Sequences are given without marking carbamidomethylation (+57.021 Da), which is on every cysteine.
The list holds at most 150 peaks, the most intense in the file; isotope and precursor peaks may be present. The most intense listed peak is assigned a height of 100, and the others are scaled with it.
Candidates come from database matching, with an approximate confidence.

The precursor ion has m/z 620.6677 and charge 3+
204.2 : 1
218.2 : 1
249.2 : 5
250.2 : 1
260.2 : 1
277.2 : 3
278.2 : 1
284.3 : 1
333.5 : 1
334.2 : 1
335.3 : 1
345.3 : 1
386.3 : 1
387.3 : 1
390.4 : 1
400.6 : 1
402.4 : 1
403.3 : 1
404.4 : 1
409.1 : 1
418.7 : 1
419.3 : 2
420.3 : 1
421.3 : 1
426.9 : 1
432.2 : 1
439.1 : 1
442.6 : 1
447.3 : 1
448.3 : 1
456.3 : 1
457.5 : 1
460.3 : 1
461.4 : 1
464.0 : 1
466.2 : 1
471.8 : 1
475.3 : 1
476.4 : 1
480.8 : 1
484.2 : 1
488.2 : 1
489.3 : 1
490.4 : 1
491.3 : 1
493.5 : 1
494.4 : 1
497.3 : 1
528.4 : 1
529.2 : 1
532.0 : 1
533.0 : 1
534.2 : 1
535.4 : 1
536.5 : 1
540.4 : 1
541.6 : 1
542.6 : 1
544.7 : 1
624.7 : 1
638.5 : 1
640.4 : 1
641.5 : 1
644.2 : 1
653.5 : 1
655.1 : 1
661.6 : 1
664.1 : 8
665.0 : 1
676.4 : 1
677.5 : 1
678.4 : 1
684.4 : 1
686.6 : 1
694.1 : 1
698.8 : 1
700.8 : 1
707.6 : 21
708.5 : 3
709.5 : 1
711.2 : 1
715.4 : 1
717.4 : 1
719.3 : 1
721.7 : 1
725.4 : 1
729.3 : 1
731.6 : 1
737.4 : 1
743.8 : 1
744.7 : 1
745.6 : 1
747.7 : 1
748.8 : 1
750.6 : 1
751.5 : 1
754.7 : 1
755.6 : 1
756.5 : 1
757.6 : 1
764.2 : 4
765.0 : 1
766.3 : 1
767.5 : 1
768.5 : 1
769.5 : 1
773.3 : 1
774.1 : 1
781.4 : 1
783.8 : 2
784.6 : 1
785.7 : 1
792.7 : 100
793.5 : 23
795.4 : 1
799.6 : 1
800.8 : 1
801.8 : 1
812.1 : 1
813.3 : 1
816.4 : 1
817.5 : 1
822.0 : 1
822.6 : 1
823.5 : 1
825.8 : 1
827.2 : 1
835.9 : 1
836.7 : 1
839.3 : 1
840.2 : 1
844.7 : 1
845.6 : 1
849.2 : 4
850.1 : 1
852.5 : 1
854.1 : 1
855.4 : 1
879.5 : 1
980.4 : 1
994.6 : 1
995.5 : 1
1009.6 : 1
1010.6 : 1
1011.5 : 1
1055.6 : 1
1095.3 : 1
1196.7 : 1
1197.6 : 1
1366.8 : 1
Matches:
#1 YLGLSPNALDRAEIEAK - 0.90
Molecular formula: C82H134N22O27
Monoisotopic mass: 1858.9789 Da
Precursor mass error: +1.3 ppm
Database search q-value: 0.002
Species: Bdellovibrio bacteriovorus
Precursor neutral mass: 1858.981 Da
Peaks accounted for:
a2+	249.2
b2+	277.2
y12++	664.1
y13++	707.6
y14++	764.2
y15++	792.7
y16++	849.2

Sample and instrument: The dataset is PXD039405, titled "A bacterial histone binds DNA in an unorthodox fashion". Experimental condition: organism: Bdellovibrio bacteriovorus; material: cells; extract: sucrose gradient top fraction (soluble cytosolic proteins); method: LTQ Orbitrap Velos, CID, 120 min stepped gradient. Digestion: trypsin. Fragmentation method: CID. Low-resolution MS/MS; allow 0.5 m/z on fragment masses.